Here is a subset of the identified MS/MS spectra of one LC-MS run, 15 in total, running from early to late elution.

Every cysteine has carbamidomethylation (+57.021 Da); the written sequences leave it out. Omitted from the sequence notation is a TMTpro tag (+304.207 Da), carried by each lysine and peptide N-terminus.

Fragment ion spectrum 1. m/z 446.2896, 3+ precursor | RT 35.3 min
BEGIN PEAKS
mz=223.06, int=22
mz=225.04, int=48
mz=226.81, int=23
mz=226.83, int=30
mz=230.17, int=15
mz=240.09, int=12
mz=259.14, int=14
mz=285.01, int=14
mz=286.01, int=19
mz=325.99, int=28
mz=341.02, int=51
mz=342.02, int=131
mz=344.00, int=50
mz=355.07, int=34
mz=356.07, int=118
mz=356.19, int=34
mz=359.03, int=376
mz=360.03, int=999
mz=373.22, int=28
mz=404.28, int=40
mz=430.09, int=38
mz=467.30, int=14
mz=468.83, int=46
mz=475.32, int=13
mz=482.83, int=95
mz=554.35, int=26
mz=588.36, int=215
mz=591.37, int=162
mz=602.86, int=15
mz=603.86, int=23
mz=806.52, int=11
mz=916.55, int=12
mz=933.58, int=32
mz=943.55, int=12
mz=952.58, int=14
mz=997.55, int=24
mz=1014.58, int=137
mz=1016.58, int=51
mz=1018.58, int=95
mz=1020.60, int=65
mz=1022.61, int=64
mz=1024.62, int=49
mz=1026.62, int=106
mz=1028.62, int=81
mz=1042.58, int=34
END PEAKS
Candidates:
1. VAGKPTR | 90%
Formula: C47[13C]14H107N13[15N]4O15 | Monoisotopic mass: 1335.8484 Da | Protein match: UgpQ protein (ugpQ, Q6MJG0)
Assignments: y(2)-NH3 259.14; y(3)-NH3 356.19; y(3) 373.22; b(1) 404.28; y(6)++ 467.30; b(2) 475.32; b(4)++ 482.83; y(6)-NH3 916.55; y(6) 933.58

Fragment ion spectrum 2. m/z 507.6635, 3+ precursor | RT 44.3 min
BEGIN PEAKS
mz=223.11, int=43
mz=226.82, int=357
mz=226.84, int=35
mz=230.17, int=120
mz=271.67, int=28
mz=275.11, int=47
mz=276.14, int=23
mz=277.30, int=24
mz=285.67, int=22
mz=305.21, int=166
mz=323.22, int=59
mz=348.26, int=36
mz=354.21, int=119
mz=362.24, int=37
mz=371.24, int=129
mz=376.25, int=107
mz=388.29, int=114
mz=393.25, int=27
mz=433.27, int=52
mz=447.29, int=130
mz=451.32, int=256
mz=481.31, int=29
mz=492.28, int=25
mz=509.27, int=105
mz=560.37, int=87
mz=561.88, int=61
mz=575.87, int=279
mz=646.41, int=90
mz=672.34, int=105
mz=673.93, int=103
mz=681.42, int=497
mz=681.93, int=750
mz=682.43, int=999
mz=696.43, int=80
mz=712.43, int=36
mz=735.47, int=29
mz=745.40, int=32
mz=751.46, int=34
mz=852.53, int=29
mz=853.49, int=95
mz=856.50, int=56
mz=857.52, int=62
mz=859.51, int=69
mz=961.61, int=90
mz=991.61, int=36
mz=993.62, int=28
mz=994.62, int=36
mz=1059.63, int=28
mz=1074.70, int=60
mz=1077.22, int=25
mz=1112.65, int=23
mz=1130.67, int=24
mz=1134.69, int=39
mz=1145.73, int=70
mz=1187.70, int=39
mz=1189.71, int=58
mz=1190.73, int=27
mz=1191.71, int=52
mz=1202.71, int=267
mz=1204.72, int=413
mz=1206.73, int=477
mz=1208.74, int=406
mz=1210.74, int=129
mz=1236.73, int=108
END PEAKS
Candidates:
1. AAISAKPVR | 99%
Formula: C56[13C]14H123N15[15N]4O17 | Monoisotopic mass: 1519.9695 Da | Protein match: Uncharacterized protein (Bd3707, Q6MH51)
Assignments: whole tag 305.21; a(1) 348.26; y(3)-NH3 354.21; y(3) 371.24; b(1) 376.25; b(2) 447.29; y(6)++ 481.31; b(3) 560.37; b(6)++ 575.87; b(8)++ 673.93; y(6) 961.61; y(7) 1074.70; y(8) 1145.73

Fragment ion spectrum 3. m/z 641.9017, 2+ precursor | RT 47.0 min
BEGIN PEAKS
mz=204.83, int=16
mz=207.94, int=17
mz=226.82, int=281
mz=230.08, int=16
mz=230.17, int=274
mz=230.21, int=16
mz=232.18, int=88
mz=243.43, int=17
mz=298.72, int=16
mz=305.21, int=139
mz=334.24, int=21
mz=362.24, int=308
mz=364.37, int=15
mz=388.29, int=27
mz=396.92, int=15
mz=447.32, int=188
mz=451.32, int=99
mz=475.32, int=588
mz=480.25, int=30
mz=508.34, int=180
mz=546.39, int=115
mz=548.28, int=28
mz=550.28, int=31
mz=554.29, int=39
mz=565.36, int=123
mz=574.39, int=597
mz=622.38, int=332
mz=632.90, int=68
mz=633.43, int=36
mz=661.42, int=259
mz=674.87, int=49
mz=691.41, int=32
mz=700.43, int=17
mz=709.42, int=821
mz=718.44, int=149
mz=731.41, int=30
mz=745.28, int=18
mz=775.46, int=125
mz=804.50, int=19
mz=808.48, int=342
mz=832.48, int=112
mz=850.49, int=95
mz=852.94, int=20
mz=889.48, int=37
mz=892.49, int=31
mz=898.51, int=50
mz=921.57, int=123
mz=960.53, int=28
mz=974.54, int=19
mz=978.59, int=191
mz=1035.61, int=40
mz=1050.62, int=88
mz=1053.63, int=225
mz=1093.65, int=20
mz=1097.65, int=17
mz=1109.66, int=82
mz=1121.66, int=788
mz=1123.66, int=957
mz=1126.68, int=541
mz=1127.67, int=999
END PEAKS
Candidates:
1. GLVSGGGK | 99%
Formula: C44[13C]14H101N11[15N]4O16 | Monoisotopic mass: 1281.7902 Da | Protein match: Large ribosomal subunit protein uL4 (rplD, P61061)
Assignments: whole tag 305.21; a(1) 334.24; b(1) 362.24; a(2) 447.32; y(1) 451.32; b(2) 475.32; y(2) 508.34; a(3) 546.39; y(3) 565.36; b(3) 574.39; y(4) 622.38; p-H2O++ 632.90; a(4) 633.43; b(4) 661.42; y(5)-H2O 691.41; b(5)-H2O 700.43; y(5) 709.42; b(5) 718.44; b(6) 775.46; y(6) 808.48; b(7) 832.48; y(7) 921.57

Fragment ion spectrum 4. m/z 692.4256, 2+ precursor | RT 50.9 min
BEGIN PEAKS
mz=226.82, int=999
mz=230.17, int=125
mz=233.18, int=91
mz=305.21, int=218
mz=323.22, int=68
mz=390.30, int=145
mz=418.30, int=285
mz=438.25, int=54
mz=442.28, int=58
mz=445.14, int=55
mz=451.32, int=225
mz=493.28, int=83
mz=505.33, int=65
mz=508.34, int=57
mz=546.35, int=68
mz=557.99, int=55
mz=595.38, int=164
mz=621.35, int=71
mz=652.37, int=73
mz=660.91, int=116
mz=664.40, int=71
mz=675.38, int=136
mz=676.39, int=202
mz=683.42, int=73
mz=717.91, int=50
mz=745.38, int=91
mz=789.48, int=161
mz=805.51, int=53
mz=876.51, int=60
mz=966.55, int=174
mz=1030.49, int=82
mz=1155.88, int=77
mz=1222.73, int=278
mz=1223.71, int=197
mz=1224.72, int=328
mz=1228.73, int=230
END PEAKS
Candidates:
1. ISGNISGK | 99%
Formula: C48[13C]14H108N12[15N]4O18 | Monoisotopic mass: 1382.8379 Da | Protein match: Cell wall surface anchor family protein (Bd0705, Q6MPY3)
Assignments: whole tag 305.21; a(1) 390.30; b(1) 418.30; y(1) 451.32; b(2) 505.33; y(2) 508.34; y(3) 595.38; b(4) 676.39; p-H2O++ 683.42; b(5) 789.48; b(6) 876.51; y(7) 966.55

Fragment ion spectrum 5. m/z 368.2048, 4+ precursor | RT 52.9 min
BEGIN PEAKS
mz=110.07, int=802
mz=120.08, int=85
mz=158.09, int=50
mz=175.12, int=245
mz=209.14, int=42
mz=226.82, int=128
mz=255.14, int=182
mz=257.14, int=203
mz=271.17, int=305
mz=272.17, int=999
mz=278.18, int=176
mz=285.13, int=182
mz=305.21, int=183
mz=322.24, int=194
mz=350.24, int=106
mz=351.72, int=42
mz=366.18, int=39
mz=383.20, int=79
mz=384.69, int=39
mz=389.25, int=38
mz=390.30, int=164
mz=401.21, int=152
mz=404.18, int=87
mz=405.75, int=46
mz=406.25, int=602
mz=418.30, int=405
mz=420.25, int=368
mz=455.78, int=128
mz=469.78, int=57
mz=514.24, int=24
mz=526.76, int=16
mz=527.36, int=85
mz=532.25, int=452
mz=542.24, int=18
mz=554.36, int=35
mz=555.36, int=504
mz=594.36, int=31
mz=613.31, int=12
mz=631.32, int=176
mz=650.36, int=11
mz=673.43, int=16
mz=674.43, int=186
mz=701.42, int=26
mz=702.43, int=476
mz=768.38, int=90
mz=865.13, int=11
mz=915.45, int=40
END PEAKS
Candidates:
1. IHFHVMEPR | 99%
Formula: C61[13C]7H105N17[15N]2O15S | Monoisotopic mass: 1468.7934 Da | Protein match: Metallo-beta-lactamase superfamily protein (Bd3353, Q6MI25)
Assignments: imm(H) 110.07; imm(F) 120.08; y(1)-NH3 158.09; y(1) 175.12; y(2)-NH3 255.14; int(HF-CO) 257.14; y(2) 272.17; b(2)++ 278.18; int(HF) 285.13; whole tag 305.21; b(3)++ 351.72; y(3)-H2O 383.20; y(6)++ 384.69; a(1) 390.30; y(3) 401.21; b(1) 418.30; b(4)++ 420.25; b(5)++ 469.78; y(4)-H2O 514.24; y(8)++ 526.76; a(2) 527.36; y(4) 532.25; b(2) 555.36; y(5)-H2O 613.31; y(5) 631.32; a(3) 674.43; b(3) 702.43; y(6) 768.38; y(7) 915.45

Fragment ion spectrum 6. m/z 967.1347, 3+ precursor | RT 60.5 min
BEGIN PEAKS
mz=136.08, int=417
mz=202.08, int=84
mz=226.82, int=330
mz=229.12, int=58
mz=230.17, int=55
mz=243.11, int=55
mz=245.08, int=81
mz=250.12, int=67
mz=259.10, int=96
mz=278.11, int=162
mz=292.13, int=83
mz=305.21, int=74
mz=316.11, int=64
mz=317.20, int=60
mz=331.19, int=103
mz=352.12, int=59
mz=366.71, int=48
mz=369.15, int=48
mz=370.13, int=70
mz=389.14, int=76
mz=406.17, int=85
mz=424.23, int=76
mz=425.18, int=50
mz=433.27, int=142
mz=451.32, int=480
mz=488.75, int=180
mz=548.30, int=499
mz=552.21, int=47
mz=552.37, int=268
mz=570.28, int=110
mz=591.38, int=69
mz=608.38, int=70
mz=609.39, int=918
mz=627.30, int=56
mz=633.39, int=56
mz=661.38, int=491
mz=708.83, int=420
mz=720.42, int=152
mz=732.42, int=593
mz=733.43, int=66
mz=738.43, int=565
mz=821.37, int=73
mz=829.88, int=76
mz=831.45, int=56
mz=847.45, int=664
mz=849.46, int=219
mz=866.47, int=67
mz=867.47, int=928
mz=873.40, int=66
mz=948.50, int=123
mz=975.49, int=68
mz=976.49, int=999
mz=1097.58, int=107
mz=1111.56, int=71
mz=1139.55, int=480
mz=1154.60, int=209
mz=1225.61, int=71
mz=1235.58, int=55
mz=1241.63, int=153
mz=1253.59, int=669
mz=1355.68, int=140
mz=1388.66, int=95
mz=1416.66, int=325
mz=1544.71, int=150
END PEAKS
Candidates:
1. QDIADEYNYQNSGMVEEGTK | 99%
Formula: C111[13C]14H193N27[15N]4O45S | Monoisotopic mass: 2898.3839 Da | Protein match: Penicillin-binding protein activator LpoB (Bd0220, Q6MR79)
Assignments: imm(Y) 136.08; int(NS) 202.08; int(DI) 229.12; int(QN) 243.11; int(DE) 245.08; int(YN-CO) 250.12; int(NSG) 259.10; int(YN) 278.11; int(YQ) 292.13; whole tag 305.21; int(ADE) 316.11; int(NYQ) 406.17; b(1) 433.27; y(1) 451.32; b(2) 548.30; y(2) 552.37; y(3)-H2O 591.38; y(3) 609.39; a(3) 633.39; b(3) 661.38; y(4)-H2O 720.42; b(4) 732.42; y(4) 738.43; b(5) 847.45; y(5)-H2O 849.46; y(5) 867.47; b(6) 976.49; y(7) 1097.58; a(7) 1111.56; b(7) 1139.55; y(8) 1154.60; b(8)-H2O 1235.58; y(9) 1241.63; b(8) 1253.59; y(10) 1355.68; a(9) 1388.66; b(9) 1416.66; b(10) 1544.71

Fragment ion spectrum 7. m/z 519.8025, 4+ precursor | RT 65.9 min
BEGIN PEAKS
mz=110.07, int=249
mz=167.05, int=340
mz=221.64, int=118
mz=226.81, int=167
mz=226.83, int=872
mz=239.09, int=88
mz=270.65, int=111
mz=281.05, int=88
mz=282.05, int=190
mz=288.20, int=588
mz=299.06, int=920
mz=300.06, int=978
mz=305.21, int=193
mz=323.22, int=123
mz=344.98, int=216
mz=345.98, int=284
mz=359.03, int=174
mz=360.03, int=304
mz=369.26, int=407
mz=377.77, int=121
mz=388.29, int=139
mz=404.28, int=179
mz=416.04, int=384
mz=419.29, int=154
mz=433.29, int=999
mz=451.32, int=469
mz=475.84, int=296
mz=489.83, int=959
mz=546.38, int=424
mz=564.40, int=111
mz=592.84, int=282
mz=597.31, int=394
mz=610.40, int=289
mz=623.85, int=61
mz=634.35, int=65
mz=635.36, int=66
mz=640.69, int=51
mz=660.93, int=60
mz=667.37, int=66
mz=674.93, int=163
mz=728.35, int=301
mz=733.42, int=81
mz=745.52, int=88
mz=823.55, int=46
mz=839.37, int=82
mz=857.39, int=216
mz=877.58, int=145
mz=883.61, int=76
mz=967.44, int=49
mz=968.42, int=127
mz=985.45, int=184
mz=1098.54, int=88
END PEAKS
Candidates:
1. KQLLQEMGHDLR | 99%
Formula: C78[13C]14H156N22[15N]4O25S | Monoisotopic mass: 2075.1807 Da | Protein match: histidine kinase (kdpD, Q6MLZ7)
Assignments: imm(H) 110.07; y(4)++ 270.65; y(2) 288.20; whole tag 305.21; b(1)++ 369.26; b(2)++ 433.29; b(3)++ 489.83; b(4)++ 546.38; y(5) 597.31; b(5)++ 610.40; b(6)++ 674.93; y(6) 728.35; y(7)-H2O 839.37; y(7) 857.39; y(8)-H2O 967.44; y(8)-NH3 968.42; y(8) 985.45; y(9) 1098.54

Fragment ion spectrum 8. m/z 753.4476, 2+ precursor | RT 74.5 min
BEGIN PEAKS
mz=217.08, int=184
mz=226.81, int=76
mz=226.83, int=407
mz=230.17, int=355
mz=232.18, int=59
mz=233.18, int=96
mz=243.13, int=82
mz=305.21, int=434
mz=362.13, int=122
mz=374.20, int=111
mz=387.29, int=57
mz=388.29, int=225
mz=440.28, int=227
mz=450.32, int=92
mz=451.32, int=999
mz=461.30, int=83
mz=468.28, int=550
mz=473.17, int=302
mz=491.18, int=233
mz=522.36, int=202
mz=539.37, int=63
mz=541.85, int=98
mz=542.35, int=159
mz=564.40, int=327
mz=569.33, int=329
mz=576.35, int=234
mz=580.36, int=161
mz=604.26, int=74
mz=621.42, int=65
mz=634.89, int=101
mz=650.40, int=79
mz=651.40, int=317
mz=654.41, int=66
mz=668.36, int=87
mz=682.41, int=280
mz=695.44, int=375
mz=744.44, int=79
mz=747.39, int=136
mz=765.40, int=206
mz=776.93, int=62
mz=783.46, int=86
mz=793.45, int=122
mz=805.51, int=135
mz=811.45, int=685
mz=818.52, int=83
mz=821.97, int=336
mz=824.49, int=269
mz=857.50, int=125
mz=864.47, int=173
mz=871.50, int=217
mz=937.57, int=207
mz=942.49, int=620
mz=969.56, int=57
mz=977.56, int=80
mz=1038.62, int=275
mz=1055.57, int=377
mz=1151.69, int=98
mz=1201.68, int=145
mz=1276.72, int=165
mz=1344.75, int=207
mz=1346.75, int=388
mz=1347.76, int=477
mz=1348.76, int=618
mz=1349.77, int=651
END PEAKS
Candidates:
1. YTLEMIK | 99%
Formula: C57[13C]14H118N10[15N]4O18S | Monoisotopic mass: 1504.8820 Da | Protein match: Sugar fermentation stimulation protein homolog (sfsA, P61662)
Assignments: whole tag 305.21; a(1) 440.28; y(1) 451.32; b(1) 468.28; y(2) 564.40; b(2) 569.33; a(3) 654.41; b(3) 682.41; y(3) 695.44; p-H2O++ 744.44; a(4) 783.46; b(4) 811.45; y(4) 824.49; y(5) 937.57; b(5) 942.49; y(6) 1038.62; b(6) 1055.57

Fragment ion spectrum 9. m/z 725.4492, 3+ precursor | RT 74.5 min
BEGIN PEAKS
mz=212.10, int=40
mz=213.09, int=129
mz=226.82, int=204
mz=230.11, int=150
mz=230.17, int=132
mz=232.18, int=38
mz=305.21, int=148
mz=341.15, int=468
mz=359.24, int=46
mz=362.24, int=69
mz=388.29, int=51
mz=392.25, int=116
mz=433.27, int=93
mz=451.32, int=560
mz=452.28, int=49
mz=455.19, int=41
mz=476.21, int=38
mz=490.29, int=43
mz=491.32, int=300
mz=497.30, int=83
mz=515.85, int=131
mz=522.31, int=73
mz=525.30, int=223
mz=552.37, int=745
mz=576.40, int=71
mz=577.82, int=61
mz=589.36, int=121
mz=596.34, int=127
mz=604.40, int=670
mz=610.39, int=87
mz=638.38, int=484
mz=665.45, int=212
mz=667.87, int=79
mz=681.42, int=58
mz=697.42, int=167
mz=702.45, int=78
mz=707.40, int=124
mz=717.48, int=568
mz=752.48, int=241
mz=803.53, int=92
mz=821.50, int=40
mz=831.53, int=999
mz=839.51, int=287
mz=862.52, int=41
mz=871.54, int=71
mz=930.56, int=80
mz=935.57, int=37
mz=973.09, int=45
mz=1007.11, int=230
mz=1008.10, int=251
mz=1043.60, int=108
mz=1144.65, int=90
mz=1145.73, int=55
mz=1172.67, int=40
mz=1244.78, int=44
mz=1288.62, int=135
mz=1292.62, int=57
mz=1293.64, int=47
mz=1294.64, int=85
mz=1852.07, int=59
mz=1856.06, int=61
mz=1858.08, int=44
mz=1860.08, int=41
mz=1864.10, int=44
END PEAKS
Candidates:
1. QGVIEVVDFKK | 90%
Formula: C82[13C]21H171N17[15N]6O26 | Monoisotopic mass: 2173.3292 Da | Protein match: ABC-type organic solvent resistance transport system ATP-binding protein (Bd3412, Q6MHX2)
Assignments: whole tag 305.21; b(1) 433.27; y(1) 451.32; b(2) 490.29; y(3)++ 515.85; b(3) 589.36; b(4) 702.45; b(10)++ 862.52; y(10)++ 871.54; b(6) 930.56; b(8) 1144.65; y(4) 1145.73; y(5) 1244.78
Probable second peptide in the scan: SVILNPDQYSSLTK (3+, m/z 725.08): b(2) 491.32; y(2) 552.37; b(3) 604.40; y(3) 665.45; b(4) 717.48; y(4) 752.48; b(5) 831.53; y(5) 839.51; b(7) 1043.60

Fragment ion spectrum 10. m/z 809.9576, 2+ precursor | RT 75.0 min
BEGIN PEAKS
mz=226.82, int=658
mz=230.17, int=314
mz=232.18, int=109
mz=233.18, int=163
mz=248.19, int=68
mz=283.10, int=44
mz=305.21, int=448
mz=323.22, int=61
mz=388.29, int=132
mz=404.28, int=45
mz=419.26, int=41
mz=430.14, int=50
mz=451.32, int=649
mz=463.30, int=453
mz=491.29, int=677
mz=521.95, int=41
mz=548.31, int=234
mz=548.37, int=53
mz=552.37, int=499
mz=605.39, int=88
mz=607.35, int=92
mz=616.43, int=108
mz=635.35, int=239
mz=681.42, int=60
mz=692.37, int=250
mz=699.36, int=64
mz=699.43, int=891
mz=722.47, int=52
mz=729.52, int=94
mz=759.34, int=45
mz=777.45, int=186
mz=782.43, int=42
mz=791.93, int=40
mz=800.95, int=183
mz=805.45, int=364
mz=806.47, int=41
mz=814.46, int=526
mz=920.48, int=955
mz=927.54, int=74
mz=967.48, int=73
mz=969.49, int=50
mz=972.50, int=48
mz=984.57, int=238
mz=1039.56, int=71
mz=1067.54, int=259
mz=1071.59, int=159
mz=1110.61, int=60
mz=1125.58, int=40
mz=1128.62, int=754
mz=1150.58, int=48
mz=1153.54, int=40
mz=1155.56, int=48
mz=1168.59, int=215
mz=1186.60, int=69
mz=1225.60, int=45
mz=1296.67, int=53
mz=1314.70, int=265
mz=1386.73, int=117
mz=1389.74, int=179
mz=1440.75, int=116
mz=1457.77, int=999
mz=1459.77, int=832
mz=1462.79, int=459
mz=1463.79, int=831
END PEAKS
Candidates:
1. WGSGIDFTK | 99%
Formula: C63[13C]14H117N13[15N]4O20 | Monoisotopic mass: 1617.9012 Da | Protein match: Uncharacterized protein (Bd1104, Q6MNX3)
Assignments: whole tag 305.21; y(1) 451.32; a(1) 463.30; b(1) 491.29; b(2) 548.31; y(2) 552.37; a(3) 607.35; b(3) 635.35; y(3)-H2O 681.42; b(4) 692.37; y(3) 699.43; a(5) 777.45; p-H2O++ 800.95; b(5) 805.45; y(4) 814.46; b(6) 920.48; y(5) 927.54; y(6) 984.57; a(7) 1039.56; b(7) 1067.54; y(8)-H2O 1110.61; y(8) 1128.62; b(8)-H2O 1150.58; b(8) 1168.59

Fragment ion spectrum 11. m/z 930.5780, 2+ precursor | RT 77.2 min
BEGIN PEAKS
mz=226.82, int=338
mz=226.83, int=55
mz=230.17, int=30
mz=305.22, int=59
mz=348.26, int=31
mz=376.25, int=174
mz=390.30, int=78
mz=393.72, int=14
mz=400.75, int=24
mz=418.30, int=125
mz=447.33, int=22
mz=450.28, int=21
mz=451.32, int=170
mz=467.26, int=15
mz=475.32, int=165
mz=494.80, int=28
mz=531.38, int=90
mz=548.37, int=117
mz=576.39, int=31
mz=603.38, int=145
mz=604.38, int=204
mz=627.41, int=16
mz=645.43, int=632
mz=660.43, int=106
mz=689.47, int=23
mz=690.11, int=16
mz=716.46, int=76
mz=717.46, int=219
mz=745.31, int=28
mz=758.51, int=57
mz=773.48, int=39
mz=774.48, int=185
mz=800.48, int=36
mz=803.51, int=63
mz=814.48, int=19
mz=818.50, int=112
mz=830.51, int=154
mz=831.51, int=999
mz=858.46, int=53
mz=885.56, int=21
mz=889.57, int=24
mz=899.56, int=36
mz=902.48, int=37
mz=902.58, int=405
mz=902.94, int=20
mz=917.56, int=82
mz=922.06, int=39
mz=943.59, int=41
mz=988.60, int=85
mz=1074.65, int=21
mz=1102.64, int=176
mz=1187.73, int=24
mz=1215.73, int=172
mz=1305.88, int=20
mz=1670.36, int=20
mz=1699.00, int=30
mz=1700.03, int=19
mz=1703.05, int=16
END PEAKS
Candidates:
1. ILEGTVANLPPK | 99%
Formula: C73[13C]14H148N16[15N]4O23 | Monoisotopic mass: 1859.1377 Da | Protein match: ATP-dependent Clp protease ATP-binding subunit ClpX (clpX, Q6MH12)
Assignments: whole tag 305.22; a(1) 390.30; b(1) 418.30; y(1) 451.32; b(2) 531.38; y(2) 548.37; y(3)-H2O 627.41; y(3) 645.43; b(3) 660.43; y(4) 758.51; b(5)-H2O 800.48; b(5) 818.50; a(6) 889.57; b(6)-H2O 899.56; b(6) 917.56; p-NH3++ 922.06; y(6) 943.59; b(7) 988.60; a(8) 1074.65; b(8) 1102.64; a(9) 1187.73; b(9) 1215.73

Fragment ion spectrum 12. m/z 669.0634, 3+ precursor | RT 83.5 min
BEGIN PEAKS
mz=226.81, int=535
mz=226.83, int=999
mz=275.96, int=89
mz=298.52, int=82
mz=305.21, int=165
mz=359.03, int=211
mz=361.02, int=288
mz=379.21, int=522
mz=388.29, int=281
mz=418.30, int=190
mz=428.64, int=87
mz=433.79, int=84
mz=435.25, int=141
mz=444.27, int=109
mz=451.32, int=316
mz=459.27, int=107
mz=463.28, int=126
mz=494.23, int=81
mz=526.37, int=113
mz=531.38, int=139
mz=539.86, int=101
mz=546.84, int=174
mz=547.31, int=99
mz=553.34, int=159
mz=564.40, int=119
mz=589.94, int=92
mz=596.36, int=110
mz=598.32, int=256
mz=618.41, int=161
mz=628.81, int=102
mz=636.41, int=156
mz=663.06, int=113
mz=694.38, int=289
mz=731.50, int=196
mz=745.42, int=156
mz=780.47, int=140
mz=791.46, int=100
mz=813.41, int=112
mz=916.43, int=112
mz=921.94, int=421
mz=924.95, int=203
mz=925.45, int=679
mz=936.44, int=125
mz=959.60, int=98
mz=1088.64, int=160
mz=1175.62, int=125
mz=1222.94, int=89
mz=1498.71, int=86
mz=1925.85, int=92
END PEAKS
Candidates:
1. LLSLVEEHKESI | 99%
Formula: C78[13C]14H155N17[15N]4O27 | Monoisotopic mass: 2004.1752 Da | Protein match: Uncharacterized protein (Bd3531, Q6MHL0)
Assignments: whole tag 305.21; b(1) 418.30; y(5)++ 459.27; b(2) 531.38; b(3) 618.41; p-H2O+++ 663.06; y(9)++ 694.38; b(4) 731.50; y(4) 780.47; b(6) 959.60; b(7) 1088.64; y(7) 1175.62

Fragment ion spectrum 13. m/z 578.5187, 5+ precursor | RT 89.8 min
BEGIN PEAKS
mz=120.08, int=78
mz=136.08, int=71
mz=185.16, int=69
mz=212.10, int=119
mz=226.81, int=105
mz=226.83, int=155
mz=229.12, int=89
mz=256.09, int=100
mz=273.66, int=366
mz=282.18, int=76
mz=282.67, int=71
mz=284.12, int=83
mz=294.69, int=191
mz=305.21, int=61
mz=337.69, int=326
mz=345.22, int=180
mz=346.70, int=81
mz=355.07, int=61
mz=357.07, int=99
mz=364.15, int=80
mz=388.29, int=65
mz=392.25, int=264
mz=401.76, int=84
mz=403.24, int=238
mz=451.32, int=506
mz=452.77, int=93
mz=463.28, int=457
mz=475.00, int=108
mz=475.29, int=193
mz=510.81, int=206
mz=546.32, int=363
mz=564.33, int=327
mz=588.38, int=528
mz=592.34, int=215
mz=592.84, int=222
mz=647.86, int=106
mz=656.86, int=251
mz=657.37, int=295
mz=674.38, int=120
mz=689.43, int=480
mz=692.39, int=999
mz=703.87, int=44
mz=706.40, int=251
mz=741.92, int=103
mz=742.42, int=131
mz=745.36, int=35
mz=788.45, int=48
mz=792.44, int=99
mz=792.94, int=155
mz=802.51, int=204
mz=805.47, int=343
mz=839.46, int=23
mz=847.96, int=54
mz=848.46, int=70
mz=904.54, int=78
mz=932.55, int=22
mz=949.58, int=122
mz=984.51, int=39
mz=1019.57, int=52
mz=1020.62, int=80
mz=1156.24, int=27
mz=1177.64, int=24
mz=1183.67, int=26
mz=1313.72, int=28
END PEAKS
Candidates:
1. SATQLVDSAQTAVEYAFLTHK | 99%
Formula: C117[13C]14H208N28[15N]4O40 | Monoisotopic mass: 2887.5577 Da | Protein match: Porin (Bd0459, Q6MQK7)
Assignments: imm(F) 120.08; imm(Y) 136.08; int(VE) 229.12; y(2)++ 294.69; whole tag 305.21; y(3)++ 345.22; int(EYA) 364.15; b(1) 392.25; y(4)++ 401.76; y(1) 451.32; b(2) 463.28; y(5)++ 475.29; y(6)++ 510.81; b(3)-H2O 546.32; b(3) 564.33; y(2) 588.38; y(7)++ 592.34; y(7)++ isotope 592.84; y(8)-H2O++ 647.86; y(8)++ 656.86; y(8)++ isotope 657.37; b(4)-H2O 674.38; y(3) 689.43; b(4) 692.39; y(9)++ 706.40; y(10)++ 741.92; y(10)++ isotope 742.42; b(5)-NH3 788.45; y(11)++ 792.44; y(11)++ isotope 792.94; y(4) 802.51; b(5) 805.47; y(12)-NH3++ 847.96; y(12)-NH3++ isotope 848.46; b(6) 904.54; y(5)-NH3 932.55; y(5) 949.58; y(15)-NH3++ 984.51; b(7) 1019.57; y(6) 1020.62; b(9) 1177.64; y(7) 1183.67

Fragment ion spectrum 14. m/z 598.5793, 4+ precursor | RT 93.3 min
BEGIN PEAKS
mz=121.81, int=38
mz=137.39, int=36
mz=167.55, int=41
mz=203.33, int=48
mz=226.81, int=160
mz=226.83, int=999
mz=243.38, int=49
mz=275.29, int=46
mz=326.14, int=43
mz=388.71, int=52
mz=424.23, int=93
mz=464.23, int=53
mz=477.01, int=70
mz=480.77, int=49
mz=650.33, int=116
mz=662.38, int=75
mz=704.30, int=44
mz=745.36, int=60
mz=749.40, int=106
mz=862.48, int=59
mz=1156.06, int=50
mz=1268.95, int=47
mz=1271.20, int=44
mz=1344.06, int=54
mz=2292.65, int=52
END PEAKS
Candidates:
1. ASAQNALAAIDQAIVSVSAMR | 90%
Formula: C95[13C]7H176N28[15N]2O33S | Monoisotopic mass: 2390.2912 Da | Protein match: Flagellin (flaA, Q6MQQ2)
Assignments: y(4) 464.23; y(6) 650.33; b(4) 662.38; y(7) 749.40; y(8) 862.48

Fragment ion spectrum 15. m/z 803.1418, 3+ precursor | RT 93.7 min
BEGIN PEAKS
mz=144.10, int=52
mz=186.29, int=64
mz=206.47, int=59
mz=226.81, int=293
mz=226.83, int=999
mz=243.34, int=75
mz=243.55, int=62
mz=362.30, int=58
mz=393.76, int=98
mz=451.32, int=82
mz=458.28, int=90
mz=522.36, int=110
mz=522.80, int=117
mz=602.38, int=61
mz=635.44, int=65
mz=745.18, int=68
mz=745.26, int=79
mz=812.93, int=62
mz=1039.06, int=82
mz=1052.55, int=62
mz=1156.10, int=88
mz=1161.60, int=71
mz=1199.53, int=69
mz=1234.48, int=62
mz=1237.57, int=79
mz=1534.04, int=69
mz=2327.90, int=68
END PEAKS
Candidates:
1. TPVLAEELAVNLM[Oxidation]AIAK | 90%
Formula: C96[13C]14H189N21[15N]4O31S | Monoisotopic mass: 2406.4053 Da | Protein match: thymidine phosphorylase (pdp, Q6MGR7)
Assignments: y(1) 451.32; y(2) 522.36; b(3) 602.38; y(3) 635.44

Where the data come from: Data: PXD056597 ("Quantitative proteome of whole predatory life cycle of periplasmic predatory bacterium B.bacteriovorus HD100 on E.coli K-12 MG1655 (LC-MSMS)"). Sample organism: Bdellovibrio bacteriovorus HD100. Conditions of this sample: strain: HD100 and K-12 MG1655; material: cell pellet; genotype: wild type; medium: Ca/HEPES buffer. Proteins were cut into peptides with trypsin. Instrument | Orbitrap Fusion Lumos.